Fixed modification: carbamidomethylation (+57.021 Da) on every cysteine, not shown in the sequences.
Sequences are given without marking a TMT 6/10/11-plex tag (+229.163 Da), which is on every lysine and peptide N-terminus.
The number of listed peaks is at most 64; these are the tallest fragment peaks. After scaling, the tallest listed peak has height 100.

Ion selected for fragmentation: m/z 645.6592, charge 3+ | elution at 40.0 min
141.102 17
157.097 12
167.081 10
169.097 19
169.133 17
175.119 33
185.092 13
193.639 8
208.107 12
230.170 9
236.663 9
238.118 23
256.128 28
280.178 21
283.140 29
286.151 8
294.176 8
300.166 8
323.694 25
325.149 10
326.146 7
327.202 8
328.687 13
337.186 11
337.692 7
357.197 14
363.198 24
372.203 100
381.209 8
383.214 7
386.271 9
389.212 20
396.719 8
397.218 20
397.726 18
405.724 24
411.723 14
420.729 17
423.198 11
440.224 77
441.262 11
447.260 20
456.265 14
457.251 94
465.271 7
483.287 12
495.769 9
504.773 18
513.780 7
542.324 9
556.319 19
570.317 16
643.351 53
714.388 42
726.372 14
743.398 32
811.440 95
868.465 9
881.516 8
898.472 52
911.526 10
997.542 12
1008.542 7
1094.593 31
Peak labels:
175.119: y1+ +R
457.251: y4+ +PGQ
556.319: y5+ +V
643.351: y6+ +S
714.388: y7+ +A
811.440: y8+ +P
898.472: y9+ +S
997.542: y10+ +V
1094.593: y11+ +P
386.271: b1+ +R
193.639: b1++
294.176: b3++ +NS
337.692: b4++ +S
286.151: y2-NH3+
440.224: y4-NH3+
397.218: y8-H2O++
483.287: b2-NH3+
570.317: b3-NH3+
328.687: b4-H2O++
743.398: b5-H3PO4+
372.203: b5-H3PO4++
420.729: b6-H3PO4++
513.780: b8-H3PO4++
141.102: int. PA-CO
157.097: int. SP-CO
167.081: int. SP-H2O
169.097: int. PA
185.092: int. SP
238.118: int. SPA-H2O
256.128: int. SPA
283.140: int. PGQ
230.170: cleaved tag
Possible sequences:
- RNSSS(+79.97)PVSPASVPGQR - 70%
- RNSS(+79.97)SPVSPASVPGQR - 30%
The peaks do not settle the modification site.

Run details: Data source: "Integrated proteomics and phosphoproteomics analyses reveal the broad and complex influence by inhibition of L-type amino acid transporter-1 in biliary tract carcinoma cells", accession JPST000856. This sample is of Homo sapiens origin. Sample conditions: strain: KKU-213; material: biliary tract cancer cells; extract: IMAC phosphopeptide enrichment. Proteins were subjected to digestion with trypsin. Instrument | Q Exactive.